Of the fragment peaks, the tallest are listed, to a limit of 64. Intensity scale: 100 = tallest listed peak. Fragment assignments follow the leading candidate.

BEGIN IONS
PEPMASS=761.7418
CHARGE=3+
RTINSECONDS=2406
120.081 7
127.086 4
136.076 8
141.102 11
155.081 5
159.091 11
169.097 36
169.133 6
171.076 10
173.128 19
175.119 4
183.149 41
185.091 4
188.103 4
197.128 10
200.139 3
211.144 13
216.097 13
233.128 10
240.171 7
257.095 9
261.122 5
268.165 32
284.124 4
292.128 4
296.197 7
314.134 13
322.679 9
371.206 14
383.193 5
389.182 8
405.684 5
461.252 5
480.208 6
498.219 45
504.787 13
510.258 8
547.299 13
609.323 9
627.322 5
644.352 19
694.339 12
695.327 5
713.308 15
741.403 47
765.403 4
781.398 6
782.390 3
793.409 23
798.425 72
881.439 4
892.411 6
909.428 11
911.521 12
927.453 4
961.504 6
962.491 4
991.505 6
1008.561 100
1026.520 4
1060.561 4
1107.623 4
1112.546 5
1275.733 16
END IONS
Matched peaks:
- Imm-F, 120.081
- internal GP-CO, 127.086
- internal PA-CO, 141.102
- internal GP, 155.081
- internal PA, 169.097
- internal PV-CO, 169.133
- y1, 175.119
- internal PI-CO, 183.149
- internal SP, 185.091
- a2, 188.103
- internal PV, 197.128
- internal PI, 211.144
- b2, 216.097
- internal VPA, 268.165
- internal PVV, 296.197
- internal PTD, 314.134
- y6++, 322.679
- y7++, 371.206
- internal PSPT, 383.193
- internal PSPTD, 498.219
- y10++, 504.787
- internal PTDPV, 510.258
- y5, 547.299
- internal PTDPVV, 609.323
- y6-NH3, 627.322
- y6, 644.352
- b7, 713.308
- y7, 741.403
- y8-NH3, 781.398
- y8, 798.425
- a9, 881.439
- b9, 909.428
- y10, 1008.561
- y11, 1107.623
Candidate sequences:
1) (cam)-ASPSPTDPVVPAVPIGPPPAGFR (prob. 70%)

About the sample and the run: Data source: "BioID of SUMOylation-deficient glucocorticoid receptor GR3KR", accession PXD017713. Biological source: Homo sapiens. Sample conditions: strain: Flp-In 293 T-REx; material: cells; genotype: BirA*-GR3KR SUMOylation-deficient glucocorticoid receptor (K277,293,703R), tetracycline-inducible; treatment: vehicle (ethanol); time: 6 h; extract: Strep-Tactin biotin pull-down. The digesting enzyme was trypsin. The fragmentation method was HCD, and the measurements were made on LTQ Orbitrap Elite.